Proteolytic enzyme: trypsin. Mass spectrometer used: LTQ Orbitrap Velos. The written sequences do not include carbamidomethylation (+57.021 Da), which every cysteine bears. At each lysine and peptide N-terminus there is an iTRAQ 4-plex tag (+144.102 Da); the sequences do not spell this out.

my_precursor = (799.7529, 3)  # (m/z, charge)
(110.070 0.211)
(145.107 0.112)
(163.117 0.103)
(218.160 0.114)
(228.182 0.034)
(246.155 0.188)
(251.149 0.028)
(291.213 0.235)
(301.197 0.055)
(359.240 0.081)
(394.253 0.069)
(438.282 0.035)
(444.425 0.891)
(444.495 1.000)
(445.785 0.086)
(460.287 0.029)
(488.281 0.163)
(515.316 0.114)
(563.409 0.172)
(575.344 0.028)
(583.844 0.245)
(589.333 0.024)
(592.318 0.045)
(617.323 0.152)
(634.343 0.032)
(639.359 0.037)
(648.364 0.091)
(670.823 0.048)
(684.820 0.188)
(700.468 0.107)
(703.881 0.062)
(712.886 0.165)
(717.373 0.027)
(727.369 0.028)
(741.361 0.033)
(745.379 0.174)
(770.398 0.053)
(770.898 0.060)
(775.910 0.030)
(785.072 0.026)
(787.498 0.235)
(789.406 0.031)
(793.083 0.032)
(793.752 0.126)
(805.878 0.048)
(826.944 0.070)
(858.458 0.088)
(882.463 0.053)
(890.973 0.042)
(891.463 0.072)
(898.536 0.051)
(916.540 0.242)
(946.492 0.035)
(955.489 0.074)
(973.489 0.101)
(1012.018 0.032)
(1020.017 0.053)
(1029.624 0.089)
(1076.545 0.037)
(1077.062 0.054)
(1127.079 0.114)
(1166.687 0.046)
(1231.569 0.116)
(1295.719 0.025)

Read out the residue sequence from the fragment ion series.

The precursor, m/z 799.7529 with charge state 3+, has neutral mass 2396.237 Da.

y ions: C-terminus first, starting mass water plus a proton (19.018):
y1 291.213: +272.195 = K(+144.10)
y2 563.409: +272.196 = K(+144.10)
y3 700.468: +137.059 = H
y4 787.498: +87.030 = S
y5 916.540: +129.042 = E
y6 1029.624: +113.084 = L/I
y7 1166.687: +137.063 = H
y8 1295.719: +129.032 = E
MH+ minus the last y ion: 1101.53 = residues not identified by this step

Reading the b ions from the N-terminus, with a proton (1.007) as the start:
b1 246.155: +245.148 = T with the terminal +144.10
b2 359.240: +113.085 = L/I
b3 488.281: +129.041 = E
b4 617.323: +129.042 = E
b5 745.379: +128.056 = Q
b6 858.458: +113.079 = L/I
b7 973.489: +115.031 = D
b9 1231.569: +258.080 = a gap consistent with E + E

The complement of y 1295.719 lies 129.04 from b 973.489: E

Answer: the peptide is TIEEQLDEEHLESHKK, with calculated mass 2396.255 Da. Note that the steps do not separate L from I.

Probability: 99%
Assignments:
* 583.84 = y7^2
* 916.54 = y5
* 787.50 = y4
* 291.21 = y1
* 110.07 = imm(H)
* 684.82 = b10^2
* 246.16 = b1
* 745.38 = b5
* 563.41 = y2
* 712.89 = y9^2
* 488.28 = b3
* 617.32 = b4
* 793.75 = precursor-H2O^3
* 1231.57 = b9
* 218.16 = a1
* 515.32 = y6^2
* 145.11 = tag ion
* 700.47 = y3
* 973.49 = b7
* 648.36 = y8^2
* 1029.62 = y6
* 858.46 = b6
* 359.24 = b2
* 955.49 = y13^2
* 891.46 = y12^2 isotope
* 826.94 = y11^2
* 394.25 = y4^2
* 703.88 = y9-H2O^2
* 770.90 = y10^2 isotope
* 1077.06 = y15^2 isotope
* 770.40 = y10^2
* 882.46 = y12-NH3^2
* 1020.02 = y14^2
* 898.54 = y5-H2O
* 805.88 = b12^2
* 1166.69 = y7
* 890.97 = y12^2
* 639.36 = y8-H2O^2
* 1076.55 = y15^2
* 946.49 = y13-H2O^2
* 741.36 = b11^2
* 460.29 = a3
* 251.15 = int(HL)
* 727.37 = b5-H2O
* 1295.72 = y8
* 589.33 = a4